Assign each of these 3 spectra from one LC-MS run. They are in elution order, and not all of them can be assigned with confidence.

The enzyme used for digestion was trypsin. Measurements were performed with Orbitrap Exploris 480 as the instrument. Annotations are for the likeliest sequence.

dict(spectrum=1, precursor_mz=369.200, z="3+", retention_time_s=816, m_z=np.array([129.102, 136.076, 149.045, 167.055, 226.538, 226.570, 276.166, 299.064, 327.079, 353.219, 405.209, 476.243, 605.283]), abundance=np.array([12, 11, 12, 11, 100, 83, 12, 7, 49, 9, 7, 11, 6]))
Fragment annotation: 276.166 (y2 +TR) | 405.209 (y3 +E) | 476.243 (y4 +A) | 605.283 (y5 +E)
Proposed sequence: AKSTLEAETR
Conf.: 90%
Formula: C45H80N14O18
Calculated monoisotopic mass: 1104.5775 Da
Matched intensity: 11%
Bond coverage: 4 of 9
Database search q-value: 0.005
Observed mass: 1104.578 Da

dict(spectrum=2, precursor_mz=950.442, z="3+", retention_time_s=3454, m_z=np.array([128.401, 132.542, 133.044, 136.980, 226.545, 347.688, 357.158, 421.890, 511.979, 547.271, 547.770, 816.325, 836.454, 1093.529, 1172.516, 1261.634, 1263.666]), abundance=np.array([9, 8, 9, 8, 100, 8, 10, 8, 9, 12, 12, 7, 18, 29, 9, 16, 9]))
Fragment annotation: 836.454 (y7) | 1093.529 (y9 +PC(cam)) | 547.271 (y9++) | 1261.634 (y11 +PA) | 357.158 (b3 +C(cam)PV) | 133.044 (a1) | 547.770 (y9++ M+1)
Proposed sequence: C(cam)PVPC(cam)QTQTVC(cam)VTGPAPC(cam)PTQTYVK
Conf.: 60%
Observed mass: 2848.304 Da

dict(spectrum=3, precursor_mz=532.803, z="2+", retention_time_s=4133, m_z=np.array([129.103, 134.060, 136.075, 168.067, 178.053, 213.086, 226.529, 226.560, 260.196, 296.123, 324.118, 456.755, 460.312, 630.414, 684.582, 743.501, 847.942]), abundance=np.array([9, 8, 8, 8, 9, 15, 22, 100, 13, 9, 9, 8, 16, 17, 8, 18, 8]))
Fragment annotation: 260.196 (y2 +LK) | 460.312 (y4 +TV) | 129.103 (y1-H2O) | 136.075 (Y immonium)
Proposed sequence: KSYPETVLK
Conf.: 90%
Formula: C49H81N11O15
Calculated monoisotopic mass: 1063.5914 Da
Matched intensity: 16%
Bond coverage: 2 of 8
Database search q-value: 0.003
Observed mass: 1063.591 Da